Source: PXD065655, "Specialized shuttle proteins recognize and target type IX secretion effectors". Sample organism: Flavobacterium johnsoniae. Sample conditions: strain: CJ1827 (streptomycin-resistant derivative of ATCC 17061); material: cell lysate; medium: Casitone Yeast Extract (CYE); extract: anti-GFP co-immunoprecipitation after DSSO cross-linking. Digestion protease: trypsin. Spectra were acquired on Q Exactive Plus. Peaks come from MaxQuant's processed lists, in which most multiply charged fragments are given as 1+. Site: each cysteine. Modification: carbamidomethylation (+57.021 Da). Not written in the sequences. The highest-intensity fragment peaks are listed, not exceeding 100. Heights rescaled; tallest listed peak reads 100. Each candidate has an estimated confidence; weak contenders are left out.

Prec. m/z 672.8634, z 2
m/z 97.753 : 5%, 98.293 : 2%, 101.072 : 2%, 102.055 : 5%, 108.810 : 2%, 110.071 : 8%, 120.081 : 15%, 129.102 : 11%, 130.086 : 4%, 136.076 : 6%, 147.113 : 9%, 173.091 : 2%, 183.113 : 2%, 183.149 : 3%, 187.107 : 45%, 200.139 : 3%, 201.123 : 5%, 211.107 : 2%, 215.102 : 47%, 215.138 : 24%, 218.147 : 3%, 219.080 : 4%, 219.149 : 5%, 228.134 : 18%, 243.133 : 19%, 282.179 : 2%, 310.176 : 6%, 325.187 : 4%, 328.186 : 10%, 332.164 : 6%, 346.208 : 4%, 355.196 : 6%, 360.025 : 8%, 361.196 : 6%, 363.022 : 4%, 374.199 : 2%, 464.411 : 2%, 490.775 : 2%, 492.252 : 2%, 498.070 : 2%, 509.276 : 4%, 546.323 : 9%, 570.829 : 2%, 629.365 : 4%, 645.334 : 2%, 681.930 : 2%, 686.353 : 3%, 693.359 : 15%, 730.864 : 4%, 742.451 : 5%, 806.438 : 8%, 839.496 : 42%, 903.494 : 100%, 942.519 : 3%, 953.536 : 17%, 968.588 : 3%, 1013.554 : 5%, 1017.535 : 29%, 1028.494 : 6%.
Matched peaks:
m/z 903.494: y_8
m/z 215.102: b_2
m/z 187.107: a_2
m/z 839.496: y_8-CH4SO
m/z 1017.535: y_9
m/z 228.134: internal IN
m/z 953.536: y_9-CH4SO
m/z 693.359: y_6
m/z 129.102: y_1-H2O
m/z 328.186: b_3
m/z 147.113: y_1
m/z 546.323: y_5
m/z 806.438: y_7
m/z 310.176: b_3-H2O
m/z 201.123: y_2-NH3
m/z 346.208: y_3
m/z 325.187: internal INP
m/z 130.086: y_1-NH3
m/z 629.365: y_6-CH4SO
m/z 509.276: y_9 2+
m/z 686.353: internal PIM[Oxidation]SLQ
m/z 200.139: y_2-H2O
m/z 218.147: y_2
m/z 101.072: imm(Q)
Shortlist:
* DVINPIM[Oxidation]SLQAK | medium
* DVINPIM[Oxidation]SIQAK | very low
I/L variants: identical fragment masses.